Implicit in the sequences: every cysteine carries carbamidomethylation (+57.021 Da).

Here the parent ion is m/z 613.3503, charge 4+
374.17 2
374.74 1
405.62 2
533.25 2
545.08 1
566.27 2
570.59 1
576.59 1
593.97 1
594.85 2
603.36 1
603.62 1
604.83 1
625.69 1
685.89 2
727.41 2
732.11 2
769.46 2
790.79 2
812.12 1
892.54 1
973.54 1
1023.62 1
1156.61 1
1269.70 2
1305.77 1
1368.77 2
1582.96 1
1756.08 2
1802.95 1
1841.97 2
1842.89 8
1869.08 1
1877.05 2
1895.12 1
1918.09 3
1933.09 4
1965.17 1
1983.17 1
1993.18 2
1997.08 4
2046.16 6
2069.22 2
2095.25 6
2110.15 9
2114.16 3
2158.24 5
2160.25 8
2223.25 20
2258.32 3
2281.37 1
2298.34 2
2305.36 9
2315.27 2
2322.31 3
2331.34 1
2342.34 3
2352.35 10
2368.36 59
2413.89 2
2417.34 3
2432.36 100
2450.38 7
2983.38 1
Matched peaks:
- y9+, 1156.61
- y10+ +I, 1269.70
- y11+ +V, 1368.77
- y16+, 1997.08
- y17+ +I, 2110.15
- y18+ +L, 2223.25
- y19+ +V, 2322.31
- y16-CH4SO+, 1933.09
- y17-CH4SO+, 2046.16
- y19-CH4SO+, 2258.32
- b17-NH3+, 1993.18
- precursor+, 2450.38
Proposed sequence: QVLIRPCSKVIVRFLTVM[Oxidation]M[Oxidation]K, 90%
Mods: oxidation on M18 and oxidation on M19 | Monoisotopic mass: 2449.3735 Da | Share of listed intensity explained: 19% | Protein match: Small ribosomal subunit protein uS8 (Rps15a, P62245) | Location: 24-43 | Measured neutral mass: 2449.372 Da

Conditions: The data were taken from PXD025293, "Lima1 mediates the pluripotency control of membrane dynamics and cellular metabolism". Sample from Mus musculus. Proteins were digested with trypsin. Instrument used: timsTOF Pro. Peaks come from MaxQuant's processed lists, in which most multiply charged fragments are given as 1+.